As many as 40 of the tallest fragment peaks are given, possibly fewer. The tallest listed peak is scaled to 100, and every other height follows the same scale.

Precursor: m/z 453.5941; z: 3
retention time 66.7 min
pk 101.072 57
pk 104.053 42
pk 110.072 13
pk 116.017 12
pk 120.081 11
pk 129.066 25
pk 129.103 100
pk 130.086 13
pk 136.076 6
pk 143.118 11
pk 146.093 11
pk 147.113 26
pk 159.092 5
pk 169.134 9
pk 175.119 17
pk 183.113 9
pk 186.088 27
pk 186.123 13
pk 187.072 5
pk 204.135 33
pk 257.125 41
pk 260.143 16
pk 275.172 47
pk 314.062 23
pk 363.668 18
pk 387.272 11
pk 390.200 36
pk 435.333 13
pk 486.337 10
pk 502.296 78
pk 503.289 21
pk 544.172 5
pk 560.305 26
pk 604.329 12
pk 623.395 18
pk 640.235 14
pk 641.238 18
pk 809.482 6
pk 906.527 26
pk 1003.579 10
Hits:
1. AGQVPPWHVVLR (very high)
Elemental formula: C64H99N19O14
Calculated mass: 1357.7619 Da
Precursor mass error: -1.0 ppm
Intensity explained: 36%
Backbone bonds with an ion: 9 of 11
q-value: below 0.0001
Protein match: Glucans biosynthesis glucosyltransferase H (Pden_1315, A1B1M6)
Residues: 549-560
Protein's organism: Paracoccus denitrificans
Precursor neutral mass: 1357.760 Da
Residues the ladder does not order: A1-G2, V10-L11
Annotated peaks:
502.296 y8++
101.072 a2
257.125 b3
906.527 y7
129.066 b2
623.395 y5
175.119 y1
110.072 imm H
387.272 y3
1003.579 y8
486.337 y4
809.482 y6
159.092 imm W

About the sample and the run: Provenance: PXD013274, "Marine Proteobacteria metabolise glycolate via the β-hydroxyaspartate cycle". The specimen is from Paracoccus denitrificans PD1222. The sample: strain: PD1222; material: cells; time: mid-exponential phase; extract: SDS lysate, tryptic peptides (SP3). The peptides result from digestion with trypsin. Measurements were performed with Q Exactive as the instrument.